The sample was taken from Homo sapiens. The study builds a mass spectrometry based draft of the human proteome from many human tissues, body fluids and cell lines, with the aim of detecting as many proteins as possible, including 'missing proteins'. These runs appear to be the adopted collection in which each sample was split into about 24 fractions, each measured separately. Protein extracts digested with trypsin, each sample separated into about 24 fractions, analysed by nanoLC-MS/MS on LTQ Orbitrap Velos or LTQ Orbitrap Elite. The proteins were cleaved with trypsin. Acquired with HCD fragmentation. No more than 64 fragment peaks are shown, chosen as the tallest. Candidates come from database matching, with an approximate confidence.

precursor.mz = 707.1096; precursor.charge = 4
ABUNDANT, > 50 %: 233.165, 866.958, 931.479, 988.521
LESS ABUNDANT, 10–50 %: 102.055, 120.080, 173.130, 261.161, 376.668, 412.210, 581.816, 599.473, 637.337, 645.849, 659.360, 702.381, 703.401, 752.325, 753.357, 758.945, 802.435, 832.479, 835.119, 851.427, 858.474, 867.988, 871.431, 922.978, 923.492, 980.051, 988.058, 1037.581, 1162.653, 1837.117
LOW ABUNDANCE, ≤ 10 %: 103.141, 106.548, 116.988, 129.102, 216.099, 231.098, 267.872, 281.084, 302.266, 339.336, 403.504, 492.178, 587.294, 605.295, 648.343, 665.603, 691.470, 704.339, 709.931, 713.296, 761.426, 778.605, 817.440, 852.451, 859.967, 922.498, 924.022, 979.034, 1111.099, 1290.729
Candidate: FLESQM(ox)VIEESILQSDKALTDREK
Estimated confidence: fairly confident, 90%
Other possibilities: none close
Monoisotopic mass: 2824.4164 Da | Precursor mass error: -2.5 ppm | Taxon: Homo sapiens | Stretches of unproven order: F1-L2, E3-Q5, V7-I8, S11-I12, L13-Q14, S15-A18, T20-K24
What each peak is:
648.343 y5+
761.426 y6+ +L
581.816 y10++
702.381 y12++ +LQ
802.435 y14++ +SI
866.958 y15++ +E
931.479 y16++ +E
261.161 b2+ +FL
605.295 b5+ +ESQ
752.325 b6+ +M(ox)
129.102 y1-H2O+
922.978 y16-NH3++
979.034 y17-H2O++
587.294 b5-H2O+
233.165 a2+
216.099 int SQ
492.178 int ESQM(ox)
102.055 imm E
120.080 imm F